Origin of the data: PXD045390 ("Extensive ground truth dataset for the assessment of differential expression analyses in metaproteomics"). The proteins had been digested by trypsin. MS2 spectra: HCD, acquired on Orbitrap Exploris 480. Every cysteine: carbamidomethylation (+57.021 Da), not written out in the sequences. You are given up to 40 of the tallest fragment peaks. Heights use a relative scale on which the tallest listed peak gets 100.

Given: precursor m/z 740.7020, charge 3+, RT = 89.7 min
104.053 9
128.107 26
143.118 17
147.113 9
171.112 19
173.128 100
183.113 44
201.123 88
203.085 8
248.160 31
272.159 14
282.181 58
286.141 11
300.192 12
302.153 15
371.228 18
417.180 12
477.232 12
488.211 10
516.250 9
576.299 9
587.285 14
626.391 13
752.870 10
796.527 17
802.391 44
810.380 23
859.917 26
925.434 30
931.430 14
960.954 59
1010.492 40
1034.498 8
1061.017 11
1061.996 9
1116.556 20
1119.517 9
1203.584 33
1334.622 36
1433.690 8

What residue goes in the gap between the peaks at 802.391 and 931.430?
Observed difference: 129.039. Matching residue: glutamate (E). Residue mass: 129.043.

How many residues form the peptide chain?
Residue count: 21.

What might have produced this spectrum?
VTVAMVDAVMSGKEPEVNDTK
Estimated probability: 0.99

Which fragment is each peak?
173.128 -> a2, 201.123 -> b2, 960.954 -> y18^2+, 282.181 -> b3-H2O, 802.391 -> y7, 183.113 -> b2-H2O, 1010.492 -> y19^2+, 1334.622 -> y12, 1203.584 -> y11, 248.160 -> y2, 925.434 -> y17^2+, 859.917 -> y16^2+, 810.380 -> y15^2+, 1116.556 -> y10, 171.112 -> internal VA, 371.228 -> b4, 143.118 -> internal VA-CO, 302.153 -> internal VAM, 272.159 -> internal TVA, 931.430 -> y8, 300.192 -> b3, 477.232 -> y4, 417.180 -> internal AMVD, 286.141 -> internal VDA, 1061.017 -> y20^2+, 752.870 -> y14^2+, 104.053 -> imm. M, 576.299 -> y5, 147.113 -> y1, 203.085 -> internal AM, 1433.690 -> y13

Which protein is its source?
Solute-binding component of ABC transporter (RL3617, Q1MD71, Rhizobium johnstonii), residues 294 to 314 (shared; other genes: 5).